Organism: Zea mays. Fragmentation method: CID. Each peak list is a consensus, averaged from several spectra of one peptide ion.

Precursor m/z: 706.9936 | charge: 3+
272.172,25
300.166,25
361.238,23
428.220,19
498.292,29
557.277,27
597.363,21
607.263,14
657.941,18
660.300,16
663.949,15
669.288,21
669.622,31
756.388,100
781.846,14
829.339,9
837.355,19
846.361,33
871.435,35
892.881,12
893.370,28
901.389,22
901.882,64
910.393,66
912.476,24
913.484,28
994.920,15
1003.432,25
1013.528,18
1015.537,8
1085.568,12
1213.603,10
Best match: IWQENENGNYNC(+57.02)VHTLK
Conf.: 99%
Modifications: carbamidomethylation on C12
Calculated monoisotopic mass: 2117.9589 Da
Explained intensity: 63%
Residues whose order the peaks leave open: N5-E6, N7-Y10, N11-C12, T15-K17
Ions assigned: a2 at 272.172 | b2 at 300.166 | y3 at 361.238 | b3 at 428.220 | y4 at 498.292 | y5 at 597.363 | y15³⁺ at 607.263 | y11²⁺ at 660.300 | y16³⁺ at 669.288 | y16³⁺ isotope at 669.622 | y13²⁺ at 781.846 | y14-H2O²⁺ at 837.355 | y14²⁺ at 846.361 | y7 at 871.435 | y15-H2O²⁺ at 901.389 | y15-NH3²⁺ at 901.882 | y15²⁺ at 910.393 | y16-NH3²⁺ at 994.920 | y16²⁺ at 1003.432